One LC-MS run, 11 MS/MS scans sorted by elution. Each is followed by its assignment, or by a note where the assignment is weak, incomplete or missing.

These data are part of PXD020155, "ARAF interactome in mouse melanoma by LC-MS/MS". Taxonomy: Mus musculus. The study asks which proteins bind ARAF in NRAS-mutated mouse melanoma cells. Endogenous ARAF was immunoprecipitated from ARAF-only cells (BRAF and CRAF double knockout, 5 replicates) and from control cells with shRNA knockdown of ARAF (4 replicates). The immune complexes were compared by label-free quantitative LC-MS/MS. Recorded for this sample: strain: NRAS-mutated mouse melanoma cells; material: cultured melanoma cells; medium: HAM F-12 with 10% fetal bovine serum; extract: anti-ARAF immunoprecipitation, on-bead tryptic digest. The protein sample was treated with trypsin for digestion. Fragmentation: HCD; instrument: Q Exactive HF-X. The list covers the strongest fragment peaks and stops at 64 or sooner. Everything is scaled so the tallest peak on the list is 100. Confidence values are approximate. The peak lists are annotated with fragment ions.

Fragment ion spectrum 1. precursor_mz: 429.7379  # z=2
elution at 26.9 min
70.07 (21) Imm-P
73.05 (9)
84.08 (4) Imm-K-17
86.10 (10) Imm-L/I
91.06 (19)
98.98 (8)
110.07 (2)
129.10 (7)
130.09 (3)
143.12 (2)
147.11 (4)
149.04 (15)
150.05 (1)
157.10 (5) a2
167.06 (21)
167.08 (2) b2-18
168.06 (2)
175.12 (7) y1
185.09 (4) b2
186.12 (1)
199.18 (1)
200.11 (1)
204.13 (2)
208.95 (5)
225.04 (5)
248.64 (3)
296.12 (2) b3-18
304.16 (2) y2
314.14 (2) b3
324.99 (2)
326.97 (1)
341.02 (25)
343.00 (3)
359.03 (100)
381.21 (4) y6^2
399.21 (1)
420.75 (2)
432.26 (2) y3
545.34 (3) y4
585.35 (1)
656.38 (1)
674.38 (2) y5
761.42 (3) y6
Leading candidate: PSELKER (high, 95%)
Explained intensity: 23%
Source protein: Serine/arginine repetitive matrix protein 2 (Srrm2, Q8BTI8)
Taxon: Mus musculus
Stretches of unproven order: none

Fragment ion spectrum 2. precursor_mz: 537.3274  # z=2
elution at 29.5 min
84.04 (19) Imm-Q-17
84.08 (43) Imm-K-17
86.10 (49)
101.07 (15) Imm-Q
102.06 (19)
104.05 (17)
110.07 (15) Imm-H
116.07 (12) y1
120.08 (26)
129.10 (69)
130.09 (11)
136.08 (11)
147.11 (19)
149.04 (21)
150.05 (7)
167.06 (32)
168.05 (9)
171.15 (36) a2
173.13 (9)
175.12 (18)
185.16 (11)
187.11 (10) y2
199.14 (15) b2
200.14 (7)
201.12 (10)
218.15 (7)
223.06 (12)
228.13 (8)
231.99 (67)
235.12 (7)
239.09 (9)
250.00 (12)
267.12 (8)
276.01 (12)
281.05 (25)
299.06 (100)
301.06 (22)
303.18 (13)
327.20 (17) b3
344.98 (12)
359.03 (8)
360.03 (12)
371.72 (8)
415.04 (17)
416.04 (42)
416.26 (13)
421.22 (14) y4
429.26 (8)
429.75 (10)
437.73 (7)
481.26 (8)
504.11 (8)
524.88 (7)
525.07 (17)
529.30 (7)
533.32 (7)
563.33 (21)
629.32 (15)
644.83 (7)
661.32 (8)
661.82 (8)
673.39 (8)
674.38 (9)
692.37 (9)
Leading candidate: VVQVVKPHAP (low, 40%); or anything else (low, 60%)

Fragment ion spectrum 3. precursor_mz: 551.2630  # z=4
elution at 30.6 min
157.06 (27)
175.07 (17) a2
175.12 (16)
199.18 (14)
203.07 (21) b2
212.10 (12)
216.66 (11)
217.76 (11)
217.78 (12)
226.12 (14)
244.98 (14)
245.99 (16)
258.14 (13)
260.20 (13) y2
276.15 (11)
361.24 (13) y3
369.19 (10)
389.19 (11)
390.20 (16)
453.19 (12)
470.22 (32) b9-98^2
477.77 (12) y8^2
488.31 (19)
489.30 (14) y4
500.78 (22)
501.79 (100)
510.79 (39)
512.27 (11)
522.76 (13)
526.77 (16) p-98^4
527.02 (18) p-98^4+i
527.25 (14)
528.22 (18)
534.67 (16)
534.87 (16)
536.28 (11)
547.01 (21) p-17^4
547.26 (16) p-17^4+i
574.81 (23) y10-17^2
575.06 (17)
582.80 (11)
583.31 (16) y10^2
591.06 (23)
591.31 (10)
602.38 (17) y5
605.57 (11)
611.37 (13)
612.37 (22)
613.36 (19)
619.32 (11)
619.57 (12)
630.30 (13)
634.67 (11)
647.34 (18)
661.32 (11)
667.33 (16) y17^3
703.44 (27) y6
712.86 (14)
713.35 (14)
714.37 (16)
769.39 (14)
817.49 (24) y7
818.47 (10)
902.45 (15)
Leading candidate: SDSHSRSLS[+79.9663]PNHNTLQTLK (low, 60%); or SDSHSRS[+79.9663]LSPNHNTLQTLK (very low, 10%); or SDSHS[+79.9663]RSLSPNHNTLQTLK (very low, 10%); or S[+79.9663]DSHSRSLSPNHNTLQTLK (very low, 5%)
Source protein: E3 ubiquitin-protein ligase MYCBP2 (Mycbp2, Q7TPH6)
Taxon: Mus musculus

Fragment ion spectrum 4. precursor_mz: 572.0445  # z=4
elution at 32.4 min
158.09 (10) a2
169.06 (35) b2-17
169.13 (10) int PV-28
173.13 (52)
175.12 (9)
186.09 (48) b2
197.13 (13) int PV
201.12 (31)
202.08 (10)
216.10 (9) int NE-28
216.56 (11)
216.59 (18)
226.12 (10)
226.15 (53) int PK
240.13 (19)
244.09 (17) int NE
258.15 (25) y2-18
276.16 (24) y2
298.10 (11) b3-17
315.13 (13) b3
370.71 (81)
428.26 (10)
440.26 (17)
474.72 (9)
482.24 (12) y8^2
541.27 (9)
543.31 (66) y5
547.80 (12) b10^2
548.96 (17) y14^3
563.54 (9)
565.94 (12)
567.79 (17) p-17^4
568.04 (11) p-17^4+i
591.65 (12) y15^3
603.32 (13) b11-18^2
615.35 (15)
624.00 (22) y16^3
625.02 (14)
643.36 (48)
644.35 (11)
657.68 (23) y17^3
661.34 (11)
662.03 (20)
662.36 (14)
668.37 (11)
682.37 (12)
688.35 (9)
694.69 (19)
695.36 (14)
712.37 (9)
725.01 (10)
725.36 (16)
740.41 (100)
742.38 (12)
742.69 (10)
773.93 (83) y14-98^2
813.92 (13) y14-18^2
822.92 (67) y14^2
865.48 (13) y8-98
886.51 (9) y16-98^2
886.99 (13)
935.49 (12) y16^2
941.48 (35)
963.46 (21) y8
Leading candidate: ANETPKPVEKEVPRS[+79.9663]PGIEK (high, 90%)
Explained intensity: 49%
Source protein: Protein PRRC2B (Prrc2b, Q7TPM1)
Taxon: Mus musculus
Stretches of unproven order: A1-N2, P7-K10, E11-V12, P13-S15, P16-I18, E19-K20

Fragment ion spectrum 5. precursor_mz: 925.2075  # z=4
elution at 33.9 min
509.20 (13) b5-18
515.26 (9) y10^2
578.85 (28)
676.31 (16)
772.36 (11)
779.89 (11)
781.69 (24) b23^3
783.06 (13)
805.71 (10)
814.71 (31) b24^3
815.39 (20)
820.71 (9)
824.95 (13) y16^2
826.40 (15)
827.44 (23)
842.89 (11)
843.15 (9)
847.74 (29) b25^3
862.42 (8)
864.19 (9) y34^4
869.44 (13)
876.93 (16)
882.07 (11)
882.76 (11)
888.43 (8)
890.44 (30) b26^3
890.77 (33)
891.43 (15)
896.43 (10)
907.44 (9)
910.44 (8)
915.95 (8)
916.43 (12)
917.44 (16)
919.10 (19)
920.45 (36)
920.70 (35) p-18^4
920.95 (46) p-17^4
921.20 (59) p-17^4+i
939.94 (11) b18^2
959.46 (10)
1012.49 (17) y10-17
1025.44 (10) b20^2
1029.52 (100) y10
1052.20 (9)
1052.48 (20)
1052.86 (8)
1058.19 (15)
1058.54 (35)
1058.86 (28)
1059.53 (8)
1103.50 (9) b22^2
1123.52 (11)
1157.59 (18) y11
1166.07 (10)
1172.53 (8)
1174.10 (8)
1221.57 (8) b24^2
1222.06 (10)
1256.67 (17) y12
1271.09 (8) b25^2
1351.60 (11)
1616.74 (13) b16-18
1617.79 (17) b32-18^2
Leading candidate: EDGN[-17.0265]KPGKEDGNKPGKEDGNGVHVVKPGDTVNDIAK (very low, 15%); or EDGNKPGKEDGN[-17.0265]KPGKEDGNGVHVVKPGDTVNDIAK (very low, 10%); or EDGNKPGKEDGNKPGKEDGN[-17.0265]GVHVVKPGDTVNDIAK (very low, 5%); or anything else (moderate, 70%)

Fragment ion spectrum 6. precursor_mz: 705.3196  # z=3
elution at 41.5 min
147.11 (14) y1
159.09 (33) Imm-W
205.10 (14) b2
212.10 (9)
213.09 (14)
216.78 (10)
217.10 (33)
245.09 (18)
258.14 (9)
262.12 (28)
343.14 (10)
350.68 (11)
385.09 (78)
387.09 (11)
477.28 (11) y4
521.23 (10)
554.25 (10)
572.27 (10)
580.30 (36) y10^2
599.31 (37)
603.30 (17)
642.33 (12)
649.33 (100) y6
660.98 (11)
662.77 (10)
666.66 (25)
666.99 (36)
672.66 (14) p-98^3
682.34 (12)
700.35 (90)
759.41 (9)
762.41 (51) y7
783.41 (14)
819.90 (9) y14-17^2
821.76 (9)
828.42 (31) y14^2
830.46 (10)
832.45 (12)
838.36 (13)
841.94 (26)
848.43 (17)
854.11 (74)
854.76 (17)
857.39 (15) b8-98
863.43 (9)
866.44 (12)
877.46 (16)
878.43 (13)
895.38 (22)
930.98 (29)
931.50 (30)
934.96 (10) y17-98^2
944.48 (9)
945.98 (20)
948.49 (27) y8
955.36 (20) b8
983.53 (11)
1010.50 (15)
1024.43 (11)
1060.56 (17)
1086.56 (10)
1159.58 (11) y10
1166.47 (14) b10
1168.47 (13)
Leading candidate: FGSS[+79.9663]PQRDPNWIGDRSSK (moderate, 80%); or FGS[+79.9663]SPQRDPNWIGDRSSK (very low, 20%)
Source protein: Protein CASC3 (Casc3, Q8K3W3)
Taxon: Mus musculus

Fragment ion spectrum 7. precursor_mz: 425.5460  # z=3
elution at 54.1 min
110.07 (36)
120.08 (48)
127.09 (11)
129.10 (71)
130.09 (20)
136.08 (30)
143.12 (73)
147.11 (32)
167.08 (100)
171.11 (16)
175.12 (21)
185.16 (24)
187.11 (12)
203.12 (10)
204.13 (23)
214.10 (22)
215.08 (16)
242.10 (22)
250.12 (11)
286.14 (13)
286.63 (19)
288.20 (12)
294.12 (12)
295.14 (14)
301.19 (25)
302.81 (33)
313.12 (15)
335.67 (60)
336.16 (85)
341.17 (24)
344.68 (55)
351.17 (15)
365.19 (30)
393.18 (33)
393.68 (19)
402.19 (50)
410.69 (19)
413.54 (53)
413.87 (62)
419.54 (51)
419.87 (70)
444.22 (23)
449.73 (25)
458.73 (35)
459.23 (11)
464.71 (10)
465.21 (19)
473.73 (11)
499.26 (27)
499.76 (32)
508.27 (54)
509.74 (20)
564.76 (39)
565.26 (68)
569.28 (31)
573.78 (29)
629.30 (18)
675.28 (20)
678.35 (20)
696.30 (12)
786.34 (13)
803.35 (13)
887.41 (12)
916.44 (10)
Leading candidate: no confident match

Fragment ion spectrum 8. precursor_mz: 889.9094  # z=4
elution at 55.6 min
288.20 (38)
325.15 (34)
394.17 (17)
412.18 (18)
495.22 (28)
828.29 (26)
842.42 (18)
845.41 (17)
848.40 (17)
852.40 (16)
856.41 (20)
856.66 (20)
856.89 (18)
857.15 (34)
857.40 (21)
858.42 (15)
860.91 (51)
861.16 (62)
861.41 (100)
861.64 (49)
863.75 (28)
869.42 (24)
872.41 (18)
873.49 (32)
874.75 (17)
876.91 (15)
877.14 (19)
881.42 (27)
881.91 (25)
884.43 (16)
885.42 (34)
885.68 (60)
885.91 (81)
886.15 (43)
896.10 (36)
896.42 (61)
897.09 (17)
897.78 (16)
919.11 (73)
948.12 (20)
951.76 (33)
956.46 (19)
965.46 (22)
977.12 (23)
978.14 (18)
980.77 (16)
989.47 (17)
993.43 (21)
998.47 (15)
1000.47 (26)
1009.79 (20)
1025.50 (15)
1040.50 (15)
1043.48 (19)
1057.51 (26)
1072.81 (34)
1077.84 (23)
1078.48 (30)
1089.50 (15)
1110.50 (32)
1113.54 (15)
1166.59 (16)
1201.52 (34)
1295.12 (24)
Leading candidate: no peptide assigned

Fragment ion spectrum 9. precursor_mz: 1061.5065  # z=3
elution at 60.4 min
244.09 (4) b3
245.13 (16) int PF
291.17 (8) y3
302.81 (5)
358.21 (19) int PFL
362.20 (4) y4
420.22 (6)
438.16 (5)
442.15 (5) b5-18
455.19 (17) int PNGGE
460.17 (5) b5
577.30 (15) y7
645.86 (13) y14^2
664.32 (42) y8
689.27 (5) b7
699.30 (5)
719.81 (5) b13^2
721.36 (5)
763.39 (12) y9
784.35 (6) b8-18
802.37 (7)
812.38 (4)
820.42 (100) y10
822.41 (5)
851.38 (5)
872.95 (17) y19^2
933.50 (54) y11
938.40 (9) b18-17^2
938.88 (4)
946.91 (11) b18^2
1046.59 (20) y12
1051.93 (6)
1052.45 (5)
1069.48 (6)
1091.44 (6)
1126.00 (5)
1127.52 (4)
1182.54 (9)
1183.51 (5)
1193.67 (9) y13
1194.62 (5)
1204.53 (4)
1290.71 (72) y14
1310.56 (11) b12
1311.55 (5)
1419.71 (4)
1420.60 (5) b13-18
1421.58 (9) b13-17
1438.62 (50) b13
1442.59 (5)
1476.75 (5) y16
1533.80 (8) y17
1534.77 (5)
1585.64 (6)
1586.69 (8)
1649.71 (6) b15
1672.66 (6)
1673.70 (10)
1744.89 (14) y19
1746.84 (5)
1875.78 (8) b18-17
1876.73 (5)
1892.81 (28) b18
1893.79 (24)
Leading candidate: AGDSEQTLQN[+0.9840]HQQPNGGEPFLIGVSGGTASGK (moderate, 65%); or AGDSEQTLQ[+0.9840]NHQQPNGGEPFLIGVSGGTASGK (very low, 15%); or AGDSEQTLQNHQ[+0.9840]QPNGGEPFLIGVSGGTASGK (very low, 10%)
Source protein: Uridine-cytidine kinase 2 (Uck2, Q99PM9)
Taxon: Mus musculus

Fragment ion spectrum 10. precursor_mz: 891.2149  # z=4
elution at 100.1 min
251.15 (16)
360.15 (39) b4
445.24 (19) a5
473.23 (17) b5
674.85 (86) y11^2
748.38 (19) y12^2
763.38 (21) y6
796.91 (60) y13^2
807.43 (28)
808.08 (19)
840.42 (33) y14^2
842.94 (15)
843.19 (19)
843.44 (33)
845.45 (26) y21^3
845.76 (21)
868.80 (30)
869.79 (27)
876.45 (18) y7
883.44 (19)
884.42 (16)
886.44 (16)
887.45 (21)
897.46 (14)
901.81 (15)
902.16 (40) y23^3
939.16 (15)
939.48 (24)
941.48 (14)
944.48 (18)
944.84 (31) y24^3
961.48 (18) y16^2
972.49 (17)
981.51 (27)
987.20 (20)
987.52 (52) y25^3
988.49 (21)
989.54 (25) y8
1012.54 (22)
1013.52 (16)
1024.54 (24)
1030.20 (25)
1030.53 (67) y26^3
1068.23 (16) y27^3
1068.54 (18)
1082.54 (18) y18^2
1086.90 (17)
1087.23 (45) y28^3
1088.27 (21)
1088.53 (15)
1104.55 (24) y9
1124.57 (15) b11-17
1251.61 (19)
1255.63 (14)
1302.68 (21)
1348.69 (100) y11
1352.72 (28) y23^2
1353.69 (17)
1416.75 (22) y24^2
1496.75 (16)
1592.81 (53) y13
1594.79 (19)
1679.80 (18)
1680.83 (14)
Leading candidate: SSQGLEQQVAITRLEQ[+0.9840]ISPFPFDLIMREAEK (low, 45%); or SSQGLEQQVAITRLEQISPFPFDLIMREAEK as its M+1 isotope (very low, 30%); or SSQGLEQQ[+0.9840]VAITRLEQISPFPFDLIMREAEK (very low, 10%); or anything else (very low, 15%)

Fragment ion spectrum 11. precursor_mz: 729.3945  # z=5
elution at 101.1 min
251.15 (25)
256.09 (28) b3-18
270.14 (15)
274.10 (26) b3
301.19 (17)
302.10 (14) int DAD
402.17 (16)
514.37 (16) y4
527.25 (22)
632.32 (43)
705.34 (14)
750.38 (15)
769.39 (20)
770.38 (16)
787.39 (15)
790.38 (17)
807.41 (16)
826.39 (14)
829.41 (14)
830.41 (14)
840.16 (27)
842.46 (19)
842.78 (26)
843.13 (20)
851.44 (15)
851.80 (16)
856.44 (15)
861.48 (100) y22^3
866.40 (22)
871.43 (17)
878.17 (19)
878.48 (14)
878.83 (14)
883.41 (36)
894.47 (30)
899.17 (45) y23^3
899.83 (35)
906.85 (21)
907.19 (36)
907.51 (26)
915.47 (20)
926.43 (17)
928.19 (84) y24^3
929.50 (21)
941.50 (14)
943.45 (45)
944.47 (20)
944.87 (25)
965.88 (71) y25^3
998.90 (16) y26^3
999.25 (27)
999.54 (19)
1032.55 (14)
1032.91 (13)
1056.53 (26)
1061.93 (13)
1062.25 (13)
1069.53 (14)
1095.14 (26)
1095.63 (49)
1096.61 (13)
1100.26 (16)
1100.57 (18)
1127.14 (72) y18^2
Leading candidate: ASDADSTVLSIGGSKPEDM[+15.9949]LWFHRALTLLIILR as its M+1 isotope (low, 55%); or anything else (low, 45%)